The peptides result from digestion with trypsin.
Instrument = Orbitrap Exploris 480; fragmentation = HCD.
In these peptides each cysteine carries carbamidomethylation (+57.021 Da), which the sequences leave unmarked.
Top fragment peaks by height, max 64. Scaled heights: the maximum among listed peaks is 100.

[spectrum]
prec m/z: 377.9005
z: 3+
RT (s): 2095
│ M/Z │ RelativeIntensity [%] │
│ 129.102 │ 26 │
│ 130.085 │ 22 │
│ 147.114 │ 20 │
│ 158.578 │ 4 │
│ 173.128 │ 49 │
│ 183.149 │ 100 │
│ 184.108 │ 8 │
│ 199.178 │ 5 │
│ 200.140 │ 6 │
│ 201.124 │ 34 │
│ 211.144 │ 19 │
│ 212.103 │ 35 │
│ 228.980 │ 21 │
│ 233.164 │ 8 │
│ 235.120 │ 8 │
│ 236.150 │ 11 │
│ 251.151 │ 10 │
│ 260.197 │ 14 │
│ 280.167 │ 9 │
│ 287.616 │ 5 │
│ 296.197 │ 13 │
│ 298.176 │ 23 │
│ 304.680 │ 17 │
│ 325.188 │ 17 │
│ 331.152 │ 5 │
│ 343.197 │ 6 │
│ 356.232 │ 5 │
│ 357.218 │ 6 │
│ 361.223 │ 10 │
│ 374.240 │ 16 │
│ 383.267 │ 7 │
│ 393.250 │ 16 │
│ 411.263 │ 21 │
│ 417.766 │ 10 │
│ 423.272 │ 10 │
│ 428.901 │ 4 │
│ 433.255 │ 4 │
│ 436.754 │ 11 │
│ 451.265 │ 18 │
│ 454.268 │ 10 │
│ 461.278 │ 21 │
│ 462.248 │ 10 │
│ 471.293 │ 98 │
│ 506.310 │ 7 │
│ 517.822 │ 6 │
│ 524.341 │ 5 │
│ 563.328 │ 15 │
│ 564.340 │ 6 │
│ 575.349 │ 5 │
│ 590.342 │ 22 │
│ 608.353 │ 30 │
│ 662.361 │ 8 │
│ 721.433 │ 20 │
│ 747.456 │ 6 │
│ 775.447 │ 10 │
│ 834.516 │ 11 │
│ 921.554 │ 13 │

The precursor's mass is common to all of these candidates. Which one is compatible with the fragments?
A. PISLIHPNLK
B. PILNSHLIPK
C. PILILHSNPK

A
Matched b and y fragment ions: 19 for A, 7 for B and 5 for C.

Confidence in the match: confident, 99%
Annotation:
y1-H2O	129.102
y1-NH3	130.085
y1	147.114
internal IS-CO	173.128
a2	183.149
internal PN-CO	184.108
internal IS	201.124
b2	211.144
internal PN	212.103
internal HP	235.120
y4^2	236.150
internal IH	251.151
y2	260.197
b3-H2O	280.167
b3	298.176
y5^2	304.680
internal PNL	325.188
y3-H2O	356.232
y3-NH3	357.218
y6^2	361.223
y3	374.240
a4	383.267
b4-H2O	393.250
b4	411.263
y7^2	417.766
b8^2	436.754
internal SLIH	451.265
y4-NH3	454.268
y8^2	461.278
internal IHPN	462.248
y4	471.293
y9^2	517.822
b5	524.341
y5	608.353
y6	721.433
y7	834.516
y8	921.554